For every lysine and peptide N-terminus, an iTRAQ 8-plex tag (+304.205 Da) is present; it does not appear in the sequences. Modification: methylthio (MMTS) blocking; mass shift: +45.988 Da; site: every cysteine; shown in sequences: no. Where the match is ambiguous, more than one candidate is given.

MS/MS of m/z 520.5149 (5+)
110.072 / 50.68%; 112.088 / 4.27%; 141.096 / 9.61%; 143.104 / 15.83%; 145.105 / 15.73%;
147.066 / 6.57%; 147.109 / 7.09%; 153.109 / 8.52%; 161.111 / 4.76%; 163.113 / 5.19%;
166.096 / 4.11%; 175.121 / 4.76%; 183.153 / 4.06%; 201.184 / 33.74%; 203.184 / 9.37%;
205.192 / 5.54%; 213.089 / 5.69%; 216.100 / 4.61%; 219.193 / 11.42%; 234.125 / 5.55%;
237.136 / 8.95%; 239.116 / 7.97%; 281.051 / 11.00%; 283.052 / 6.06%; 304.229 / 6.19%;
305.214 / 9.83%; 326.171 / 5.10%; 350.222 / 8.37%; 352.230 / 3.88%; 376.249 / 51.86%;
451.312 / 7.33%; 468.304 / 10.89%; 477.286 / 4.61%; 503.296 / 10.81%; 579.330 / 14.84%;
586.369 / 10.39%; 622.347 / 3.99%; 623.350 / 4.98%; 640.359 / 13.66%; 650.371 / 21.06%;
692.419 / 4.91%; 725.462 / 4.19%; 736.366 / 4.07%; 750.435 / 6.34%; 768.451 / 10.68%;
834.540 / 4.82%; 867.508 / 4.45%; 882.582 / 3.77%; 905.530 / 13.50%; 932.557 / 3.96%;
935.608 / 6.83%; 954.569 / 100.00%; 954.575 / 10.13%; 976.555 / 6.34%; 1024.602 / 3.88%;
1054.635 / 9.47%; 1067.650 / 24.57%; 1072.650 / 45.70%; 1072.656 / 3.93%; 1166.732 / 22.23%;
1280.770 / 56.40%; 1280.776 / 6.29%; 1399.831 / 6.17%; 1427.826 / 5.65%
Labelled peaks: immonium H = 110.072 | immonium R-NH3 = 112.088 | int(PD) = 213.089 | int(TN) = 216.100 | int(VH) = 237.136 | int(HT) = 239.116 | intact tag = 305.214 | int(PDI) = 326.171 | b1 = 376.249 | y1 = 451.312 | y5++ = 468.304 | int(PIRPD) = 579.330 | y7++ = 586.369 | b4-NH3 = 725.462 | y4 = 834.540 | y5 = 935.608 | b6 = 954.569 | y6-H2O = 1054.635 | b7 = 1067.650 | y6 = 1072.656 | b8 = 1166.732 | b9 = 1280.770 | a10 = 1399.831 | b10 = 1427.826
Leading candidate: APIRPDIVNFVHTNLRK (99%)
Molecular formula: C104[13C]14H196N34[15N]2O29
Monoisotopic mass: 2597.5379 Da
Explained intensity: 54%
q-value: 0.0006
Protein: Large ribosomal subunit protein uL4 (RPL4, P36578)
Order not shown by the fragments: P2-D6, N14-R16

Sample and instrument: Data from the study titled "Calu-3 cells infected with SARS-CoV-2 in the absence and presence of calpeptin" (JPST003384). The sample was taken from Homo sapiens. The sample: strain: Calu-3; material: cells. Digestion protease: trypsin. For these measurements the instrument was TripleTOF 5600.